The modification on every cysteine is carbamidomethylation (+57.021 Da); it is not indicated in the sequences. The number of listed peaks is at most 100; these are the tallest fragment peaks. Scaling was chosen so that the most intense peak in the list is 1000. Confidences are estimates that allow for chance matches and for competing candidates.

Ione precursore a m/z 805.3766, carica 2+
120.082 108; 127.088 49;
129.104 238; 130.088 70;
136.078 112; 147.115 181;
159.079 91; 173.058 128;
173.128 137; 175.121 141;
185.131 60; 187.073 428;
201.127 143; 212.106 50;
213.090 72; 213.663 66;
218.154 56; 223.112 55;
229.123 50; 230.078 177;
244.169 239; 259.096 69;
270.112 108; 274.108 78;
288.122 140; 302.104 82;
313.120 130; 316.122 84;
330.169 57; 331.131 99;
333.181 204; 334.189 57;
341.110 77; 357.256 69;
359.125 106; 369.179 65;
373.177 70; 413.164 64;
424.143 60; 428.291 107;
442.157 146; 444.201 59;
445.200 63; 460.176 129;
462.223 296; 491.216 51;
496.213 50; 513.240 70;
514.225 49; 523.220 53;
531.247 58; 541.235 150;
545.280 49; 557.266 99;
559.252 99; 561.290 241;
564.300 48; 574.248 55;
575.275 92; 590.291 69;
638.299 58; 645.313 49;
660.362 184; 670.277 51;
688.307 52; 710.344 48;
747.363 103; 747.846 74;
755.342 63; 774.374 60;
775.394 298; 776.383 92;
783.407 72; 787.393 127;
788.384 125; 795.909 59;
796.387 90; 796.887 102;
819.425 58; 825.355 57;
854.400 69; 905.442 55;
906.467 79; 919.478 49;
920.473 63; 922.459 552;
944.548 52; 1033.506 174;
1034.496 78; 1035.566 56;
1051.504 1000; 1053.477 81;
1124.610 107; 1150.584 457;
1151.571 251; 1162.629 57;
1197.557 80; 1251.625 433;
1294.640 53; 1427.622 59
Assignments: 147.115 [y1 +K], 333.181 [y3 +GE], 462.223 [y4 +E], 561.290 [y5 +V], 660.362 [y6 +V], 775.394 [y7 +D], 922.459 [y8 +F], 1051.504 [y9 +E], 1150.584 [y10 +V], 1251.625 [y11 +T], 173.058 [b2 +GD], 230.078 [b3 +G], 359.125 [b4 +E], 460.176 [b5 +T], 559.252 [b6 +V], 129.104 [y1-H2O], 130.088 [y1-NH3], 445.200 [y4-NH3], 905.442 [y8-NH3], 1033.506 [y9-H2O], 1034.496 [y9-NH3], 710.344 [y13-H2O 2+], 341.110 [b4-H2O], 442.157 [b5-H2O], 541.235 [b6-H2O], 670.277 [b7-H2O], 331.131 [a4], 531.247 [a6], 159.079 [int(GE-CO)], 187.073 [int(GE)], 201.127 [int(TV)], 229.123 [int(VE)], 270.112 [int(GET-H2O)], 288.122 [int(GET)], 302.104 [int(DGE)], 330.169 [int(ETV)], 491.216 [int(VEFD)], 120.082 [imm F]
Putative IDs: {"GDGETVEFDVVEGEK": "99%"}
Modified residues: none
Formula: C68H104N16O29
Theoretical neutral mass: 1608.7155 Da
Matched intensity: 59%
Backbone bonds with an ion: 12 of 14
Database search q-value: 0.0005
Observed mass: 1608.739 Da

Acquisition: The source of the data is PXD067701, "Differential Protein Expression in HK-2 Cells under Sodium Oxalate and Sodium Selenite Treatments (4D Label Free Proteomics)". This sample is of Homo sapiens origin. Urea lysis, FASP trypsin digestion; nanoLC (EASY nLC 1200, 30 cm C18, 150 min gradient) on Q Exactive HF-X, data-dependent acquisition, HCD top 60. The digest was prepared with trypsin. How were the ions fragmented? By HCD.